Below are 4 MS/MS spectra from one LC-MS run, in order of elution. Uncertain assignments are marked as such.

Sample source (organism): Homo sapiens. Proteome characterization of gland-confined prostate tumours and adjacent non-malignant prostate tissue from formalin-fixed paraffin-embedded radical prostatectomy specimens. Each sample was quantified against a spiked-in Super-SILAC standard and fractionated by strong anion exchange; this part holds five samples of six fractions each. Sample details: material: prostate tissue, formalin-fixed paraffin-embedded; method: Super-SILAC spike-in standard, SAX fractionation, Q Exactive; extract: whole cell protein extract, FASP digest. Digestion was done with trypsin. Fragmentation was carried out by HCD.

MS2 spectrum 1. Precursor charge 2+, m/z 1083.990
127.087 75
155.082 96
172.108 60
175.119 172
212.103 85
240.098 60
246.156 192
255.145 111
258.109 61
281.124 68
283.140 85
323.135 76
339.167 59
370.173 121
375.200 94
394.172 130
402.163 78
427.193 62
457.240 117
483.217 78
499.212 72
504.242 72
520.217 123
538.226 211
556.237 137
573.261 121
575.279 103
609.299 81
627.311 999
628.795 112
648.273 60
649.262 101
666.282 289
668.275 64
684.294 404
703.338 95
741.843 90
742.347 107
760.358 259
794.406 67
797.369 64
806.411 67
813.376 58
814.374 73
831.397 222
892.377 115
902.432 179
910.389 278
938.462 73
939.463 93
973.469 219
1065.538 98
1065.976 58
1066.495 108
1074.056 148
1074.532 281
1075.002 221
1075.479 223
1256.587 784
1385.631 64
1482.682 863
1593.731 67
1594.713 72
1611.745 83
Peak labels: y1 +R 175.119, y2 +A 246.156, y3 +E 375.200, y4 +E 504.242, y5 +A 575.279, y7 +GA 703.338, y8 +G 760.358, y9 +A 831.397, y10 +A 902.432, y11 +A 973.469, y14 +PGE 1256.587, y14(2+) 628.795, y15 +E 1385.631, y16 +P 1482.682, y16(2+) 741.843, b2 +GP 155.082, b3 +G 212.103, b4 +A 283.140, b5 +S 370.173, b6 +G 427.193, b7 +E 556.237, b8 +Q 684.294, b10 +PE 910.389, y8-H2O 742.347, y9-NH3 814.374, b7-H2O 538.226, b8-H2O 666.282, b10-H2O 892.377, a2 127.087, a4 255.145, internal EQ-H2O 240.098, internal EQ 258.109, internal SGEQ 402.163, internal PGASGE 499.212
Interpretation: GPGASGEQPEPGEAAAGGAAEEAR with an M+1 precursor, fairly high, 90%
Bonds covered: 19 of 23
Protein: Golgi resident protein GCP60 (ACBD3, Q9H3P7)
Position in protein: 50-73

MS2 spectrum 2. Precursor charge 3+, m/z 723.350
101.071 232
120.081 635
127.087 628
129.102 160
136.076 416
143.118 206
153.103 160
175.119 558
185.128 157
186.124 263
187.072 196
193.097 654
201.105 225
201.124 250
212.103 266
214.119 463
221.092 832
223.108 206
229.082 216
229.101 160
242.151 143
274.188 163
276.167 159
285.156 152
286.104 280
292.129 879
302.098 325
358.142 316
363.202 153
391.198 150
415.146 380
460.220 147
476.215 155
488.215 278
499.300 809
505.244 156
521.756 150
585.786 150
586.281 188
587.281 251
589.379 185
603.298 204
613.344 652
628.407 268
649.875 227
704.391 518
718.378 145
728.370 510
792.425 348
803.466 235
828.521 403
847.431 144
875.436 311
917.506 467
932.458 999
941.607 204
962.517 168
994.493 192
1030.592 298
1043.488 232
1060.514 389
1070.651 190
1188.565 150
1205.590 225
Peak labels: y1 +R 175.119, y2 +V 274.188, y4 +PQ 499.300, y5 +N 613.344, y6 +D 728.370, y7 +F 875.436, y8 +G 932.458, y9 +Q 1060.514, b2 +GY 221.092, b3 +A 292.129, b4 +V 391.198, b5 +N 505.244, y9-NH3 1043.488, y9-H2O(2+) 521.756, y10-H2O(2+) 586.281, b5-NH3 488.215, b6-NH3 587.281, a2 193.097, a4 363.202, internal VN-CO 186.124, internal NP 212.103, internal VN 214.119, internal AVN 285.156, internal NVFD 476.215, Imm-Q 101.071, Imm-F 120.081, Imm-Y 136.076
Interpretation: GYAVNVFDIQ(+0.98)QGFDNPQVR, medium, 65%; or GYAVN(+0.98)VFDIQQGFDNPQVR, very low, 20%; or GYAVNVFDIQQGFDNPQVR with an M+1 precursor, very low, 15%
Protein: Sterol-4-alpha-carboxylate 3-dehydrogenase, decarboxylating (NSDHL, Q15738)
Position in protein: 61-79

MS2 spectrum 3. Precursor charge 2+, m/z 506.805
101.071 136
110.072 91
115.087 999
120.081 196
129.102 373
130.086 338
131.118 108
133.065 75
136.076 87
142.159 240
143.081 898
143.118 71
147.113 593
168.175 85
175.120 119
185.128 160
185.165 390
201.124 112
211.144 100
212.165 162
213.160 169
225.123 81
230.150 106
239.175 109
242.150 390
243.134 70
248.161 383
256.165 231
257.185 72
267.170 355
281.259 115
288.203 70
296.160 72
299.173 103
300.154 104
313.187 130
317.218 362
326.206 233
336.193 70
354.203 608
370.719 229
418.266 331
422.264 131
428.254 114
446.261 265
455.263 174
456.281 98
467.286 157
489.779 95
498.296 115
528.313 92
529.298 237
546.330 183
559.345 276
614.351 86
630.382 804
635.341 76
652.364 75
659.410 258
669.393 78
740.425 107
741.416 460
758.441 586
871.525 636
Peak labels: y1 +K 147.113, y3 +GL 317.218, y4 +E 446.261, y5 +L 559.345, y6 +A 630.382, y7 +Q 758.441, y8 +L 871.525, y1-H2O 129.102, y1-NH3 130.086, y4-H2O 428.254, y7-H2O 740.425, y7-NH3 741.416, y7-H2O(2+) 370.719, precursor-NH3(2+) 498.296, internal LEG 300.154, internal LQA 313.187, Imm-Q 101.071
Interpretation: (+42.01)-VLQALEGLK, high, 99%
Bonds covered: 7 of 8
Protein: Small ribosomal subunit protein eS19 (RPS19, P39019)
Position in protein: 103-111

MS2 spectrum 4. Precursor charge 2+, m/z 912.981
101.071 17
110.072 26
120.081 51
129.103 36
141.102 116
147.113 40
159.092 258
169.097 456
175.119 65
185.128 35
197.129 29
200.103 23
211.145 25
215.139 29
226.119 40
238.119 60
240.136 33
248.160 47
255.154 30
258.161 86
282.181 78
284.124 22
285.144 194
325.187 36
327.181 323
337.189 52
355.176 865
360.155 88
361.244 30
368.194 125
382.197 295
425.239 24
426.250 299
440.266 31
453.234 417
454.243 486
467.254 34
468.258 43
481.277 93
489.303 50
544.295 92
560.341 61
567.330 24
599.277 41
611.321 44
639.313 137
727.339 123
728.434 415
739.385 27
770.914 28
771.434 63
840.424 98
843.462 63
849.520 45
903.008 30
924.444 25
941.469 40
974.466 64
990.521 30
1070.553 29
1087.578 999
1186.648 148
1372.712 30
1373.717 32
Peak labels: y1 +K 147.113, y2 +T 248.160, y3 +I 361.244, y4 +Q 489.303, y5 +A 560.341, y7 +PA 728.434, y8 +D 843.462, y9 +F 990.521, y10 +P 1087.578, y10(2+) 544.295, y11 +V 1186.648, y12 +W 1372.712, y14(2+) +PA 770.914, b2 +(+42.01)-EI 285.144, b3 +P 382.197, b4 +A 453.234, b5 +W 639.313, y1-H2O 129.103, y10-NH3 1070.553, a4 425.239, a5 611.321, internal PA-CO 141.102, internal PA 169.097, internal VP 197.129, internal AQ 200.103, internal IP 211.145, internal IT 215.139, internal PAA 240.136, internal IPA 282.181, internal DPA 284.124, internal PAW 355.176, internal PFD 360.155, internal PAAQ 368.194, internal PAWV 454.243, internal IPAW 468.258, internal PAAQI 481.277, Imm-Q 101.071, Imm-F 120.081, Imm-W 159.092, y12 M+1 1373.717
Interpretation: (+42.01)-EIPAWVPFDPAAQITK, high, 99%
Bonds covered: 13 of 15
Protein: Zinc-alpha-2-glycoprotein (AZGP1, P25311)
Position in protein: 150-165